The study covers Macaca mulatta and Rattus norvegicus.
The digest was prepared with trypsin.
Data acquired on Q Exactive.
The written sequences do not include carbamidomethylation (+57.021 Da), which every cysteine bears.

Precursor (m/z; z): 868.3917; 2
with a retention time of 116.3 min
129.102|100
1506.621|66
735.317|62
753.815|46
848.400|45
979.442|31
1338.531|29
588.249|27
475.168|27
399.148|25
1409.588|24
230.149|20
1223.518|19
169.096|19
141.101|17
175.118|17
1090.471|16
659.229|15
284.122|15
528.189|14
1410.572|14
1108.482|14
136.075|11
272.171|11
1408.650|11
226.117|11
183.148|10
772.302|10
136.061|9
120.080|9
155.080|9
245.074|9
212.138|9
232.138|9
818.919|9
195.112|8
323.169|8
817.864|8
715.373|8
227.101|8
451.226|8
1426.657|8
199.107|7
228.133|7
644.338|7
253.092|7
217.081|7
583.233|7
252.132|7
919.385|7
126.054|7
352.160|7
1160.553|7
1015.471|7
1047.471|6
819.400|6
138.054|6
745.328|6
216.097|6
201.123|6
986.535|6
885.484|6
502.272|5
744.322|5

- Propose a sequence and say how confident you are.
  TKPADDEMLFIY[+79.9663]GR
Conf.: firm, 99%

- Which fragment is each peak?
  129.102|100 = n/a
1506.621|66 = y12
735.317|62 = y5
753.815|46 = y12²⁺
848.400|45 = y6
979.442|31 = y7
1338.531|29 = y10
588.249|27 = y4
475.168|27 = y3
399.148|25 = internal-PADD
1409.588|24 = n/a
230.149|20 = b2
1223.518|19 = y9
169.096|19 = internal-PA
141.101|17 = internal-PA-CO
175.118|17 = y1
1090.471|16 = y8-H2O
659.229|15 = internal-PADDEM
284.122|15 = internal-PAD
528.189|14 = internal-PADDE
1410.572|14 = n/a
1108.482|14 = y8
136.075|11 = immonium Y
272.171|11 = n/a
1408.650|11 = n/a
226.117|11 = n/a
183.148|10 = n/a
772.302|10 = n/a
136.061|9 = n/a
120.080|9 = immonium F
155.080|9 = n/a
245.074|9 = internal-DE
212.138|9 = b2-H2O
232.138|9 = y2
818.919|9 = n/a
195.112|8 = n/a
323.169|8 = n/a
817.864|8 = y13²⁺
715.373|8 = n/a
227.101|8 = n/a
451.226|8 = n/a
1426.657|8 = n/a
199.107|7 = n/a
228.133|7 = n/a
644.338|7 = n/a
253.092|7 = n/a
217.081|7 = internal-DE-CO
583.233|7 = n/a
252.132|7 = n/a
919.385|7 = n/a
126.054|7 = n/a
352.160|7 = n/a
1160.553|7 = n/a
1015.471|7 = n/a
1047.471|6 = n/a
819.400|6 = p-H3PO4²⁺
138.054|6 = n/a
745.328|6 = n/a
216.097|6 = n/a
201.123|6 = n/a
986.535|6 = n/a
885.484|6 = n/a
502.272|5 = n/a
744.322|5 = n/a

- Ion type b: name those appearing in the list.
  b2.